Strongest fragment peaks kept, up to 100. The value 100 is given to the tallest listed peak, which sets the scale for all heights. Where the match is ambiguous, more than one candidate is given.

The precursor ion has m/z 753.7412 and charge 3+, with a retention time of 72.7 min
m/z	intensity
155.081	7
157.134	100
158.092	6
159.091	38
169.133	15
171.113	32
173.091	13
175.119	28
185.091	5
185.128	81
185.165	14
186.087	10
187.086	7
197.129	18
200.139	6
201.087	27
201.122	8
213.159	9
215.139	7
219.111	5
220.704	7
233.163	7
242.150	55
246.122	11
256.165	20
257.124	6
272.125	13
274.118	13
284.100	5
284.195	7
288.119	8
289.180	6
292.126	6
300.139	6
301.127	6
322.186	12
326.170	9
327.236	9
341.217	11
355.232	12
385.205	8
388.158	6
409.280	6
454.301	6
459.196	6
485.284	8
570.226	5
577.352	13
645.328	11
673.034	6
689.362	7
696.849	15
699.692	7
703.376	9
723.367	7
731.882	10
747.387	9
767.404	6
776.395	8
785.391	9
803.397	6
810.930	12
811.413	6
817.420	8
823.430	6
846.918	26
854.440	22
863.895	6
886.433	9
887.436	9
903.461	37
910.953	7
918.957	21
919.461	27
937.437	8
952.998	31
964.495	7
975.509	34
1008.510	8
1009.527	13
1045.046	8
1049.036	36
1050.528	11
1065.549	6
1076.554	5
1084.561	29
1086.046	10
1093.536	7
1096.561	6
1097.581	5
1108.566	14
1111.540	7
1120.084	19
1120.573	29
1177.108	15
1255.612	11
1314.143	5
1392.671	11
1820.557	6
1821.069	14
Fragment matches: 158.092 [y1-NH3], 171.113 [b2], 175.119 [y1], 242.150 [b3], 284.195 [int(ALV)], 288.119 [int(TGE)], 322.186 [y2], 327.236 [a4], 355.232 [b4], 454.301 [b5], 696.849 [y11^2+], 803.397 [y13^2+], 846.918 [y14^2+], 903.461 [y15^2+], 952.998 [y16^2+], 1009.527 [y17^2+], 1045.046 [y18^2+], 1108.566 [y9], 1255.612 [y10], 1392.671 [y11]
Top hit: GLALVLSNVHFTGEKELEFR
Confidence in the match: near certain
Also possible: -
Mods: none
Calculated mass: 2258.2059 Da
Explained intensity: 25%
Neutral mass: 2258.202 Da
Residues whose order the peaks leave open: G1-L2, N8-V9, T12-E18

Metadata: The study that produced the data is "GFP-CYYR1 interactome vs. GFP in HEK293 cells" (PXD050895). organism=Homo sapiens. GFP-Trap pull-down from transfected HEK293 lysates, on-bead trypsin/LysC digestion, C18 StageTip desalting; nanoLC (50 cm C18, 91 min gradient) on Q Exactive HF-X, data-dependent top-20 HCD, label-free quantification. Conditions of this sample: strain: HEK293; material: cell lysate; extract: GFP-Trap affinity pull-down. Protease for the digest: trypsin. Spectra were recorded on Q Exactive HF-X using HCD fragmentation.